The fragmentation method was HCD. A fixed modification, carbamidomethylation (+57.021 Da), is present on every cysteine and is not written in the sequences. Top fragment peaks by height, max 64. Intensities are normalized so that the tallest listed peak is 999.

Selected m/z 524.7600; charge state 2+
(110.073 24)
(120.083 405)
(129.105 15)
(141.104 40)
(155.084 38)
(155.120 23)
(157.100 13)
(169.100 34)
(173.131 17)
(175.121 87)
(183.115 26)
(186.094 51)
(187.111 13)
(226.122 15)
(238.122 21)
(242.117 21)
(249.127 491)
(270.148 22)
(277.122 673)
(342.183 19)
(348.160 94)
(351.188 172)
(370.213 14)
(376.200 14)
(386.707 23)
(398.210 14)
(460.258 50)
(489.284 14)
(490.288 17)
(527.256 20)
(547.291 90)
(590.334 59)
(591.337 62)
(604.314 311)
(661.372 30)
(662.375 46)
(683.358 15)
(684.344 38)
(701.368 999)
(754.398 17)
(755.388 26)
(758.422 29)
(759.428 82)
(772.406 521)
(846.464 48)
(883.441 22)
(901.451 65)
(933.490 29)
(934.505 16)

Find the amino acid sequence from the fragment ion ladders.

The precursor has m/z 524.7600 and charge 2+, which gives a neutral mass of 1047.505 Da.

y ladder as read from the C-terminus, with water plus a proton (19.018) as the base:
y1 175.121: +156.103 = R
y ion 460.258: +285.137 = maybe E + R, or V + W; order not shown
y ion 547.291: +87.033 = S
y ion 604.314: +57.023 = G
y ion 701.368: +97.054 = P
y ion 772.406: +71.038 = A
y ion 901.451: +129.045 = E
Gap between the last y ion and the whole peptide (MH+): 147.06 = F

Reading the b ions from the N-terminus, with a proton (1.007) as the start:
b2 277.122: +276.115 = maybe E + F; order not shown
b3 348.160: +71.038 = A

Reading, N- to C-terminus: FEAPGS{285.137}R (unresolved stretches are given as masses).

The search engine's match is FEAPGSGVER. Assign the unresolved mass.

- GVE: calculated 285.132, observed 285.137
Whole peptide: calculated 1047.499 Da, measured 1047.505.

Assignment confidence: 0.99
Assigned peaks:
| m/z | ion |
|---|---|
| 175.12 | y1 |
| 460.26 | y4 |
| 547.29 | y5 |
| 604.31 | y6 |
| 701.37 | y7 |
| 351.19 | y7^2+ |
| 772.41 | y8 |
| 386.71 | y8^2+ |
| 901.45 | y9 |
| 277.12 | b2 |
| 348.16 | b3 |
| 683.36 | y7-18 |
| 684.34 | y7-17 |
| 342.18 | y7-18^2+ |
| 754.40 | y8-18 |
| 883.44 | y9-18 |
| 249.13 | a2 |
| 129.11 | int. GV-28 |
| 141.10 | int. AP-28 |
| 155.08 | int. PG |
| 157.10 | int. GV |
| 169.10 | int. AP |
| 226.12 | int. APG |
| 242.12 | int. PGS |
| 398.21 | int. PGSGV |
| 527.26 | int. PGSGVE |
| 120.08 | imm F |